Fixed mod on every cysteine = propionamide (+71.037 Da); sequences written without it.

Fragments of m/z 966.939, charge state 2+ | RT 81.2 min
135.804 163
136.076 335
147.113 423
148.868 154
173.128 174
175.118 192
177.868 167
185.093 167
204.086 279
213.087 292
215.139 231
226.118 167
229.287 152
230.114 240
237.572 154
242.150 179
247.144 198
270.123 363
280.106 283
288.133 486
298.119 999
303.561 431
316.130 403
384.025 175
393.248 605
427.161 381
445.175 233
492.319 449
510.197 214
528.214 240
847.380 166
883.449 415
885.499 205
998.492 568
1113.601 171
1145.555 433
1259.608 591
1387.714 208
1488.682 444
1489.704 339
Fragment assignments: y1 +K (147.113), y3 +FV (393.248), y4 +V (492.319), y7 +FED (883.449), y8 +D (998.492), y9 +F (1145.555), y10 +N (1259.608), y12 +TQ (1488.682), b2 +EW (316.130), b3 +E (445.175), b2-H2O (298.119), b3-H2O (427.161), b4-H2O (528.214), a2 (288.133), internal-TQ (230.114), internal-VF (247.144)
Proposed sequence: EWETQNFDFEDVFVK
Probability correct: 0.99
Could also be: none found
Calculated mass: 1931.8578 Da; Intensity explained: 57%; Protein: NADH dehydrogenase [ubiquinone] 1 alpha subcomplex subunit 9, mitochondrial (NDUFA9, P34943); Protein positions: 133-147; Taxon: Bos taurus; Measured neutral mass: 1931.863 Da; Order not fixed by the main ion series: E1-W2, T4-Q5, F9-D11, F13-V14

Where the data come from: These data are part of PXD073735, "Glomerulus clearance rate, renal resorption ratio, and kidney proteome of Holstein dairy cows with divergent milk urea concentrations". The biological source of the sample is Bos taurus. Conditions of this sample: strain: German Holstein; material: kidney cortex and medulla; medium: total mixed ration, 15% crude protein. Peptides were produced with trypsin as the protease. Data were collected on Q Exactive HF.